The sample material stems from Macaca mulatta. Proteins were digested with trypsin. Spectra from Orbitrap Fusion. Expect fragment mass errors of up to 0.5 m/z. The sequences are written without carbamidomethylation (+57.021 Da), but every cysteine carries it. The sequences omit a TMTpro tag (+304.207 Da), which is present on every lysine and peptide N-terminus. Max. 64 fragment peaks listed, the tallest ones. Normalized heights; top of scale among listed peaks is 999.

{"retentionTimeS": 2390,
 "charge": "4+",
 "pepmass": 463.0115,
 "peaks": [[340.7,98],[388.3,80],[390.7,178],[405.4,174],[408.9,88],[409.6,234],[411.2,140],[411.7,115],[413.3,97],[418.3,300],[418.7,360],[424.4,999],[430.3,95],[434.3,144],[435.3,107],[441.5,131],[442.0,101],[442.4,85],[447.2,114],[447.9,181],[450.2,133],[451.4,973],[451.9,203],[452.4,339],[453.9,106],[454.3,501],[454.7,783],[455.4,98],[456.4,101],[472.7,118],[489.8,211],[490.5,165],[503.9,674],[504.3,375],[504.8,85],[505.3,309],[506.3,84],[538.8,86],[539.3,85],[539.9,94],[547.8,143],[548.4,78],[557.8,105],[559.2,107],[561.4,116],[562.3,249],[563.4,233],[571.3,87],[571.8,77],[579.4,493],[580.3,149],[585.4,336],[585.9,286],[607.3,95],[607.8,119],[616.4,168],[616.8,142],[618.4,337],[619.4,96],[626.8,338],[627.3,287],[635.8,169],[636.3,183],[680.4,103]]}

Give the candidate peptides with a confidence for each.
1. EALHNHYTQK (prob. 0.99)

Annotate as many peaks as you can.
b8+++ at 424.4, y1 at 451.4, b6++ at 503.9, y6++ at 547.8, y2 at 579.4, y2 13C at 580.3, b7++ at 585.4, y7++ at 616.4, b3 at 618.4, b3 13C at 619.4, y3 at 680.4